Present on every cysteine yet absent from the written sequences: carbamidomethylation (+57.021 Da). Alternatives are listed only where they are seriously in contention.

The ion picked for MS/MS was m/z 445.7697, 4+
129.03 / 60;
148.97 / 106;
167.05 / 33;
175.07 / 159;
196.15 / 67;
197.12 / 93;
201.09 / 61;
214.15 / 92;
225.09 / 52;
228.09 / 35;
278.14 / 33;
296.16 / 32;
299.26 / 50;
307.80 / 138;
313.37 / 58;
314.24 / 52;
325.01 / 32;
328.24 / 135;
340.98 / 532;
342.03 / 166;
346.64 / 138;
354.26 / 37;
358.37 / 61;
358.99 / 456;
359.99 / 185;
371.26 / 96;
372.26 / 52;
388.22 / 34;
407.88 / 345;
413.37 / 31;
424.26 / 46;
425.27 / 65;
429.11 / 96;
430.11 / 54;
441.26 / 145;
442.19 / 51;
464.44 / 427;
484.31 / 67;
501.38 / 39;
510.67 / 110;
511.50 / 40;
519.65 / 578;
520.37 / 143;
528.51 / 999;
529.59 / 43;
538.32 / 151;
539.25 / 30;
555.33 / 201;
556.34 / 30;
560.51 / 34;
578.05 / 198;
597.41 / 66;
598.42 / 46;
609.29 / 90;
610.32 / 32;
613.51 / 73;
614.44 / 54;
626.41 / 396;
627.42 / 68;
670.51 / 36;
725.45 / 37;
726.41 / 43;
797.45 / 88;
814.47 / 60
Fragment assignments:
ion	m/z
y1 +R	175.07
y3 +GR	388.22
y4 +L	501.38
y5++ +L	307.80
y7 +AE	814.47
y7++	407.88
y8++ +I	464.44
y9++ +Q	528.51
y10++ +V	578.05
y11++ +A	613.51
y12++ +N	670.51
b4	328.24
b5 +L	441.26
b6 +N	555.33
b6++	278.14
b7 +A	626.41
b11++	519.65
y3-NH3	371.26
y5-NH3	597.41
y6-NH3	726.41
y7-NH3	797.45
b5-NH3	424.26
b6-NH3	538.32
b7-NH3	609.29
b5 13C	442.19
b6-NH3 13C	539.25
b6 13C	556.34
b7-NH3 13C	610.32
b7 13C	627.42
Ranked matches: {"KGAALNAVQIAELLGRR": "99%"}
PTMs: none; Calculated mass: 1779.0479 Da; Measured neutral mass: 1779.050 Da; Stretches of unproven order: K1-A4, G15-R16

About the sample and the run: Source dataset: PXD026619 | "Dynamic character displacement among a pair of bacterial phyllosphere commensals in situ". Species listed for the study: Rhizobium sp. Leaf68 and Sphingomonas sp. Leaf257. enzyme=trypsin. Fragmentation: HCD; instrument: Orbitrap Fusion. The fragment scans are low resolution (about ±0.5 m/z).